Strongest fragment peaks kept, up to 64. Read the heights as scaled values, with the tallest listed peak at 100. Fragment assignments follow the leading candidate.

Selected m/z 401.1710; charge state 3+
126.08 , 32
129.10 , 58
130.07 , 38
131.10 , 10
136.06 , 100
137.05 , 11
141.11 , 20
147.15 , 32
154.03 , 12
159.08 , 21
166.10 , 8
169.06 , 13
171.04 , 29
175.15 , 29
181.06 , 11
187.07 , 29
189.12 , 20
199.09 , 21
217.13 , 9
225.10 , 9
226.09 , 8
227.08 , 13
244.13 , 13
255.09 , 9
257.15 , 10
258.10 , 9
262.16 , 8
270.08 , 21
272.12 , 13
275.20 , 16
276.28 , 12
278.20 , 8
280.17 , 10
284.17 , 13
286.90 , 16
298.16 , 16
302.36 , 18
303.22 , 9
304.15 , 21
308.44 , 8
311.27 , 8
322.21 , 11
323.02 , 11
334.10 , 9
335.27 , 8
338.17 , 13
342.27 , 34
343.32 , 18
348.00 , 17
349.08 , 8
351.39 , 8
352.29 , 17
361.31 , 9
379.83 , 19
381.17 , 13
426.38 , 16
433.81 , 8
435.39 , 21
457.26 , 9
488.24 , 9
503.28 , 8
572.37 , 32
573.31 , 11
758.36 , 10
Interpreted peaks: 147.15 y1; 275.20 y2; 217.13 b2; 129.10 y1-H2O; 457.26 y4-H3PO4; 572.37 y5-H3PO4; 351.39 y6-H3PO4++; 199.09 b2-H2O; 189.12 a2; 573.31 y5-H3PO4 13C
Likeliest peptide: ESEGEDS(ph)LKK, probability 0.99
Modifications: phosphorylation on S7 | Elemental formula: C45H77N12O24P | Calculated mass: 1200.4911 Da | Mass error: +0.0 ppm | Explained intensity: 20% | Organism: Mus musculus | Residues the ladder does not order: E1-S2, E3-L8

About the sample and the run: Sample source (organism): Mus musculus. Data acquired on Orbitrap Fusion Lumos. Fragment m/z values are accurate only to about 0.5.